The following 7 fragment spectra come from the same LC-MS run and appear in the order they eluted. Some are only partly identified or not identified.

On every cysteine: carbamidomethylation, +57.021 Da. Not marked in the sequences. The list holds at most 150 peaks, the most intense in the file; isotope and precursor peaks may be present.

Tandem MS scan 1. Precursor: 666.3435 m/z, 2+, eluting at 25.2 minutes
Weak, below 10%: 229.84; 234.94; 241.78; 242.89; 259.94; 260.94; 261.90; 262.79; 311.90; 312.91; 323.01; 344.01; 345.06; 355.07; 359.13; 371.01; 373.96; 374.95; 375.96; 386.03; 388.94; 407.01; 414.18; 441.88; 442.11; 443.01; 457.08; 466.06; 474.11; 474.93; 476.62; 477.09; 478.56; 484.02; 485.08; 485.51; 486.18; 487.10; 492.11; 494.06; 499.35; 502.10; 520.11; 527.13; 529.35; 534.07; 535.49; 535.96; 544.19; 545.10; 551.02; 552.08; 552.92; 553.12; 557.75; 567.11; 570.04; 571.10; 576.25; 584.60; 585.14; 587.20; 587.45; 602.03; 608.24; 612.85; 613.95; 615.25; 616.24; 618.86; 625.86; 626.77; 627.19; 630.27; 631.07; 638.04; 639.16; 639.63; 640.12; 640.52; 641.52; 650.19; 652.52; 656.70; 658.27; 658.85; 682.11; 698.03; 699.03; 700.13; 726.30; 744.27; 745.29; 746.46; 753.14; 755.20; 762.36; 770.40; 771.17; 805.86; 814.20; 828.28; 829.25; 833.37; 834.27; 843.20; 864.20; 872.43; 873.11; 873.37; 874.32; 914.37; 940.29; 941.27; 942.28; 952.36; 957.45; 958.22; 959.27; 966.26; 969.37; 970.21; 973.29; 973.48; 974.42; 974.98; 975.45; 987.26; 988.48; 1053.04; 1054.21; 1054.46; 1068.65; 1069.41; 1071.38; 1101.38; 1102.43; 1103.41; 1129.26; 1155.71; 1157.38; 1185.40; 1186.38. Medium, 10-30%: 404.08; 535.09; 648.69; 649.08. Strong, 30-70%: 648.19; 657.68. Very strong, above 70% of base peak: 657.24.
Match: QTQ[Deamidated]TQEAGIINK (prob. 55%); QTQTQ[Deamidated]EAGIINK (prob. 35%); Q[Deamidated]TQTQEAGIINK (prob. 5%)
The doubt is over which residue is modified.
Assignments (best match): 260.94 is y2, 544.19 is y5, 615.25 is y6, 744.27 is y7, 872.43 is y8, 973.48 is y9, 1102.43 is y10, 958.22 is b9, 1185.40 is b11, 726.30 is y7-18, 442.11 is b4-18, 570.04 is b5-18, 828.28 is b8-17, 940.29 is b9-18, 941.27 is b9-17, 657.24 is precursor-18(2+), 545.10 is y5 isotope, 829.25 is b8-17 isotope, 942.28 is b9-17 isotope, 959.27 is b9 isotope, 1103.41 is y10 isotope

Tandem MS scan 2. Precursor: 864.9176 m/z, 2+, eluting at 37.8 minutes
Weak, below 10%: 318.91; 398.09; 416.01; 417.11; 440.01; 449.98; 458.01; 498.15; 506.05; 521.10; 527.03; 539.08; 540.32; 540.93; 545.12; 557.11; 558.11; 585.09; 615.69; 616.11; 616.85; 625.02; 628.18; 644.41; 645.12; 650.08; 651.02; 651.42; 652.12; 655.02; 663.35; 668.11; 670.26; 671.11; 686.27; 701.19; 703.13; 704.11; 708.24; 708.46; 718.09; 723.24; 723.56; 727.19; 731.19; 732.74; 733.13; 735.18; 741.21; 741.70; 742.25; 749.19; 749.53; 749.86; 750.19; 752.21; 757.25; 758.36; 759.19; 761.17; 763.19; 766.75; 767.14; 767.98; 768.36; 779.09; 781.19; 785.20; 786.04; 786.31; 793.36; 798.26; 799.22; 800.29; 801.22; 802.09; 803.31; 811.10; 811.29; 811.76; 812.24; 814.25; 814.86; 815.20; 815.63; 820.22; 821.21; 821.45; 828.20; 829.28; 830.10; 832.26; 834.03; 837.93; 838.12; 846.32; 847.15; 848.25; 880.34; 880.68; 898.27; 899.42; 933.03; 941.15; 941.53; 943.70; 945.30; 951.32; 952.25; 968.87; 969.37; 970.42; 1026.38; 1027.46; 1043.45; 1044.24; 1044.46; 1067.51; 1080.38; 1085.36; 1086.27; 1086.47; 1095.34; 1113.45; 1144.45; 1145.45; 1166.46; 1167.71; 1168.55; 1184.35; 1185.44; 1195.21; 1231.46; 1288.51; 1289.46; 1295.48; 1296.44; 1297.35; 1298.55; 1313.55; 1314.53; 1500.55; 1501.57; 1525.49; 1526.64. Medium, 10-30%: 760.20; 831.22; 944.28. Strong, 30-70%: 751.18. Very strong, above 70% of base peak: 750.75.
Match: VEPDGSTVIAGSAEPN[Deamidated]GK (prob. 95%)
Calculated monoisotopic mass: 1727.8214 Da
Assignments: 545.12 is y5, 616.11 is y6, 703.13 is y7, 760.20 is y8, 831.22 is y9, 944.28 is y10, 1043.45 is y11, 1144.45 is y12, 1288.51 is y14, 1500.55 is y16, 750.75 is y16(2+), 785.20 is b8, 898.27 is b9, 969.37 is b10, 1313.55 is b14, 741.70 is y16-18(2+), 767.14 is b8-18, 951.32 is b10-18, 1085.36 is a12, 704.11 is y7 isotope, 761.17 is y8 isotope, 767.98 is b8-18 isotope, 786.04 is b8 isotope, 832.26 is y9 isotope, 899.42 is b9 isotope, 945.30 is y10 isotope, 952.25 is b10-18 isotope, 970.42 is b10 isotope, 1145.45 is y12 isotope, 1289.46 is y14 isotope, 1314.53 is b14 isotope, 1501.57 is y16 isotope

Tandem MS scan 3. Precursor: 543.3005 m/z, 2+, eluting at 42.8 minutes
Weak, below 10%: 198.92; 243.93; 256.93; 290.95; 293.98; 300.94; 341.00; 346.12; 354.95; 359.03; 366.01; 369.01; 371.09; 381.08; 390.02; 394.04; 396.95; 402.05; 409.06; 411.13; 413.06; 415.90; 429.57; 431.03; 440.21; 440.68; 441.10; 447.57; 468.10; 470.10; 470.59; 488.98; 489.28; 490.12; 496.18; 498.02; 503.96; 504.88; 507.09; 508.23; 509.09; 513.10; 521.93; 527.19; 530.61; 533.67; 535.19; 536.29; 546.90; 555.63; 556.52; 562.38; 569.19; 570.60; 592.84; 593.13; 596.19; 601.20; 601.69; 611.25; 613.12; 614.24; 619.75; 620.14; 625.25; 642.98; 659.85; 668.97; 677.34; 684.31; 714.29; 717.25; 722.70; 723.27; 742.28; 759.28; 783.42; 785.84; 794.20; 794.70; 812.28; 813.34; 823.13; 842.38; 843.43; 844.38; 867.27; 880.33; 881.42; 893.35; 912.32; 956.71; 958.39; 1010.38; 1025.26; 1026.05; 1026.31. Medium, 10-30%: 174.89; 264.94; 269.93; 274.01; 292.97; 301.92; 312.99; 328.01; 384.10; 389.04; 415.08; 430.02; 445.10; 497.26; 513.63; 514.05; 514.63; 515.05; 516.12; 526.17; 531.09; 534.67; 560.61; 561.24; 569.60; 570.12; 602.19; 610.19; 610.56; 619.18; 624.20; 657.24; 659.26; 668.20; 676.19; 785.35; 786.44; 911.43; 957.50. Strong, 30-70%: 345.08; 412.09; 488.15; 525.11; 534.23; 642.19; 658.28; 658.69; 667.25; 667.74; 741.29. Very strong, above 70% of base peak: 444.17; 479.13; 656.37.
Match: GAN[Deamidated]GEIVVAVR (prob. 95%)
Calculated monoisotopic mass: 1084.5877 Da
Assignments: 174.89 is y1, 274.01 is y2, 345.08 is y3, 444.17 is y4, 656.37 is y6, 785.35 is y7, 842.38 is y8, 957.50 is y9, 479.13 is y9(2+), 243.93 is b3, 300.94 is b4, 430.02 is b5, 642.19 is b7, 741.29 is b8, 812.28 is b9, 911.43 is b10, 525.11 is b6-18, 624.20 is b7-18, 723.27 is b8-18, 893.35 is b10-18, 534.23 is precursor-18(2+), 431.03 is b5 isotope, 445.10 is y4 isotope, 657.24 is y6 isotope, 742.28 is b8 isotope, 813.34 is b9 isotope, 912.32 is b10 isotope, 958.39 is y9 isotope

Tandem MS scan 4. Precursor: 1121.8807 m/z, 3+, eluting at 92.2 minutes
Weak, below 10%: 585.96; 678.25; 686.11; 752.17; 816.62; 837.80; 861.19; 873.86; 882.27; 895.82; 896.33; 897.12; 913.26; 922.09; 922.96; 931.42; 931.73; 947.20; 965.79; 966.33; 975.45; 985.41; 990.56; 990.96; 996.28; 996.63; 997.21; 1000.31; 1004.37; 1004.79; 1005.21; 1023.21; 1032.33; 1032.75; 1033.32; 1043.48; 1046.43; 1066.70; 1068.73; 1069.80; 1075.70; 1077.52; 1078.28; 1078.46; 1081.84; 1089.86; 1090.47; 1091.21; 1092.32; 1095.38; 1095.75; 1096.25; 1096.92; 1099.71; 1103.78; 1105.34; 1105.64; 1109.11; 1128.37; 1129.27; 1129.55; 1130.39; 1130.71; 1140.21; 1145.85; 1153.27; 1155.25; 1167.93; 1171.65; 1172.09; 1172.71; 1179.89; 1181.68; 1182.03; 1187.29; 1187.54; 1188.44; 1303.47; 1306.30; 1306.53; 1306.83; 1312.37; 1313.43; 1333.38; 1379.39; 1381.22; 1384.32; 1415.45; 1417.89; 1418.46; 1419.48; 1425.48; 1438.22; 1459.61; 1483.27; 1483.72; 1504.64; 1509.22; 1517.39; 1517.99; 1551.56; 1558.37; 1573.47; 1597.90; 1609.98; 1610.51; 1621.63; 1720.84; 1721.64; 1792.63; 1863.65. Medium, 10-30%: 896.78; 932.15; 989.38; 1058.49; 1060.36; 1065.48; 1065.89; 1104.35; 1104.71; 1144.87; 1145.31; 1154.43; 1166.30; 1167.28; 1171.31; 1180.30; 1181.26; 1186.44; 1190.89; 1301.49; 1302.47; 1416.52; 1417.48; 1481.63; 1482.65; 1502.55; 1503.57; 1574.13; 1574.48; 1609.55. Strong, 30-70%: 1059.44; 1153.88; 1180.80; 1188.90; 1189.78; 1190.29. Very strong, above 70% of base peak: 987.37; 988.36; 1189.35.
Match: AVPSDHFPAPFPNAEAAAASNN[Deamidated]GAAPPDFSLIAK (prob. 75%); AVPSDHFPAPFPN[Deamidated]AEAAAASNNGAAPPDFSLIAK (prob. 5%); another sequence or form (prob. 20%)
The doubt is over which residue is modified.
Assignments (best match): 678.25 is y6, 987.37 is y9, 1058.49 is y10, 1186.44 is y12, 1301.49 is y13, 1415.45 is y14, 1502.55 is y15, 1032.75 is y31(3+), 1166.30 is b11, 1153.88 is b24(2+), 1189.35 is b25(2+), 1417.48 is b29(2+), 1574.13 is b32(2+), 1609.55 is b33(2+), 1167.28 is b11 isotope, 1187.29 is y12 isotope, 1302.47 is y13 isotope, 1503.57 is y15 isotope

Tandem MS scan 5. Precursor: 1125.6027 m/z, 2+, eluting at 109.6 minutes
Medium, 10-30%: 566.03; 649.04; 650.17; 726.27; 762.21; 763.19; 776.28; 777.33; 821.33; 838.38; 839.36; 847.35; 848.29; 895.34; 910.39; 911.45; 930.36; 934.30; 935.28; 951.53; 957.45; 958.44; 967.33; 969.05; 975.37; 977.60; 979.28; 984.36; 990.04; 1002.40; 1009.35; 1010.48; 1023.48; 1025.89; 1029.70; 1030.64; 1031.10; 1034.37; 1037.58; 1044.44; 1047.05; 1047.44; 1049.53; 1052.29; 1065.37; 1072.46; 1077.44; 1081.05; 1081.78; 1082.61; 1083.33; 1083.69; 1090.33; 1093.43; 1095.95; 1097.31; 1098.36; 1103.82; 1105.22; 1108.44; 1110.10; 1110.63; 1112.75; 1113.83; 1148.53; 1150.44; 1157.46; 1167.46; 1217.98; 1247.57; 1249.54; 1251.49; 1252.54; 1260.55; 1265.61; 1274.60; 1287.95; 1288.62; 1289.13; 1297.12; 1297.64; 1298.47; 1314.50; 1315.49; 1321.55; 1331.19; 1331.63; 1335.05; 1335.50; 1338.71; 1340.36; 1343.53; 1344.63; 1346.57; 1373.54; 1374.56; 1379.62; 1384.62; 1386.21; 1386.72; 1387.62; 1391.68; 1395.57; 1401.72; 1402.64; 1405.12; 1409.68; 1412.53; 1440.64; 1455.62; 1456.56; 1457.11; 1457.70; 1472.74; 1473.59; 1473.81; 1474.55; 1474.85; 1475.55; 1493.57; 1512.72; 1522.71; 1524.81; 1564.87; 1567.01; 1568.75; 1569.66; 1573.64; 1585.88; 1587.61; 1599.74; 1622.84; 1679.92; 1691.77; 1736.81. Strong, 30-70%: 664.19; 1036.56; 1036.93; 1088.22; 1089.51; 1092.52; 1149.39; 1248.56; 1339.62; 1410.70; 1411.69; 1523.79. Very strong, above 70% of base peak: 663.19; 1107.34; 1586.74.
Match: QALEAGGVIASYLEALPSAGFGK with an M+1 precursor (prob. 50%); another sequence or form (prob. 50%)
Assignments: 663.19 is y7, 776.28 is y8, 847.35 is y9, 1089.51 is y11, 1252.54 is y12, 1339.62 is y13, 1410.70 is y14, 1523.79 is y15, 1622.84 is y16, 1679.92 is y17, 1736.81 is y18, 726.27 is b8, 839.36 is b9, 910.39 is b10, 1586.74 is b16, 821.33 is b9-18, 1384.62 is b14-18, 1568.75 is b16-18, 664.19 is y7 isotope, 1090.33 is y11 isotope, 1411.69 is y14 isotope, 1524.81 is y15 isotope, 1569.66 is b16-18 isotope, 1587.61 is b16 isotope

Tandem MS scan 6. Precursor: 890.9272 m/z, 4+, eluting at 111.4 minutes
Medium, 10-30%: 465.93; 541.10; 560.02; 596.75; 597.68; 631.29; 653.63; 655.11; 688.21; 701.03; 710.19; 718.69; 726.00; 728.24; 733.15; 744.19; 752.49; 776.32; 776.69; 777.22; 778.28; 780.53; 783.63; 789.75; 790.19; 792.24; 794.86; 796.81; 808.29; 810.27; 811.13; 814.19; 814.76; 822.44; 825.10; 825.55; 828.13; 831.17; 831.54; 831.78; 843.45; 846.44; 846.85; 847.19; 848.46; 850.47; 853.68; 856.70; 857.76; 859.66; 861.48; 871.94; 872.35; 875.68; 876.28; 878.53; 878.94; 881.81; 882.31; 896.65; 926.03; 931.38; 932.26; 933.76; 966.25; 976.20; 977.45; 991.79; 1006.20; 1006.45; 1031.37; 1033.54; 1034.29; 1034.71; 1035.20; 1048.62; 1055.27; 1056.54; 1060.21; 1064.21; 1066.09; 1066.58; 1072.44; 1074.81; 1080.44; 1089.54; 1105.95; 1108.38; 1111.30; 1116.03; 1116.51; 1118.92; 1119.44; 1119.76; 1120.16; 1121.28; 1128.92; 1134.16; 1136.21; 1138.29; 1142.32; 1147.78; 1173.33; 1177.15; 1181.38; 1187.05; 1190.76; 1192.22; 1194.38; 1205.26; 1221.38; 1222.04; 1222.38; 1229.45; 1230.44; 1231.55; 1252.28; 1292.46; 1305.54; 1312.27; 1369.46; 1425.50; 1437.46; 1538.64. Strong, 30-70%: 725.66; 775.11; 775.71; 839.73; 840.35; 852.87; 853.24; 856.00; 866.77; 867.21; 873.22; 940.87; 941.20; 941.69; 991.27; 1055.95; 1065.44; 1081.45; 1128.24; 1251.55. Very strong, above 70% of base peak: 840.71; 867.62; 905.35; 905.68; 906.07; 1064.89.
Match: DMVQNHILQLLCLTAMEVPSSMDSEAVRDEK with an M+1 precursor (prob. 70%); DMVQN[Deamidated]HILQLLCLTAMEVPSSMDSEAVRDEK (prob. 15%); another sequence or form (prob. 15%)
The 1 Da shift has two readings: isotope or deamidation.
Assignments (best match): 846.44 is y7, 839.73 is y15(2+), 905.35 is y16(2+), 940.87 is y17(2+), 991.27 is y18(2+), 1128.24 is y20(2+), 840.71 is b14(2+), 1006.20 is b17(2+), 1055.95 is b18(2+), 1147.78 is b20(2+)

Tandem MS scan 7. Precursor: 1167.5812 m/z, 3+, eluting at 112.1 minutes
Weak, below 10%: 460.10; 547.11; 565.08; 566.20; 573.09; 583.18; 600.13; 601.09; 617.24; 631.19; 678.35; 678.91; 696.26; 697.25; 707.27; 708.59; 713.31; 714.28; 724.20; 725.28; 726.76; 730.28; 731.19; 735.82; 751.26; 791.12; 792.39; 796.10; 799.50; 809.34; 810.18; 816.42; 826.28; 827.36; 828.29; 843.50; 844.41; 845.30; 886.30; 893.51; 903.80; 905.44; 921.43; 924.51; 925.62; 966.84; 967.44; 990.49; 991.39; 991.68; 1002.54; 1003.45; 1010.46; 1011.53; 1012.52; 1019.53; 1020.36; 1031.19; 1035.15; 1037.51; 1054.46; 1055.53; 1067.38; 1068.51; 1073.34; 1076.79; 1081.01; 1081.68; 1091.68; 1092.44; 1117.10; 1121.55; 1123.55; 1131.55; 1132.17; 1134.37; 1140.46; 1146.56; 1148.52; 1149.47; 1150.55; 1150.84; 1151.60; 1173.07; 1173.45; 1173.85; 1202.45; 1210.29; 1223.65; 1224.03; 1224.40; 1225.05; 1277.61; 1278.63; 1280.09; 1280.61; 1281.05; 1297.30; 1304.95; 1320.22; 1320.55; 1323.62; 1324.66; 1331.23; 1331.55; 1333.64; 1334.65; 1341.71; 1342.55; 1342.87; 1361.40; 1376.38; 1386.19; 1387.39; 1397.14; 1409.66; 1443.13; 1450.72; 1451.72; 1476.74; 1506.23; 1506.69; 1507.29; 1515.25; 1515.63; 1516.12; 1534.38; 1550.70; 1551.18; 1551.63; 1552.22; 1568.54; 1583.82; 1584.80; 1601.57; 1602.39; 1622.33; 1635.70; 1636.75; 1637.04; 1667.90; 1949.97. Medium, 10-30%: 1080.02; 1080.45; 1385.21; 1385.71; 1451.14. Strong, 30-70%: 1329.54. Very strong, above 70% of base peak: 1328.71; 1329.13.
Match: LNATAEMLPITWPEFSDIHPFVPADQALGYR with an M+1 precursor (prob. 98%)
Calculated monoisotopic mass: 3498.7282 Da
Assignments: 707.27 is y6, 990.49 is y9, 1333.64 is y12, 1080.45 is y19(2+), 1223.65 is y21(2+), 1280.09 is y22(2+), 1329.13 is y23(2+), 1385.21 is y24(2+), 1451.14 is y25(2+), 1515.63 is y26(2+), 1601.57 is y28(2+), 844.41 is b8, 714.28 is b7-17, 826.28 is b8-18, 827.36 is b8-17, 1323.62 is b12-18, 828.29 is b8-17 isotope, 845.30 is b8 isotope, 991.39 is y9 isotope, 1324.66 is b12-18 isotope, 1334.65 is y12 isotope

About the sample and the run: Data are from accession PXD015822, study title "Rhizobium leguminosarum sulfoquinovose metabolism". The specimen is from Rhizobium cf. leguminosarum. Peptides were produced with trypsin as the protease. Instrument and fragmentation method: LTQ Orbitrap Elite, CID. Fragment tolerance: 0.5 m/z.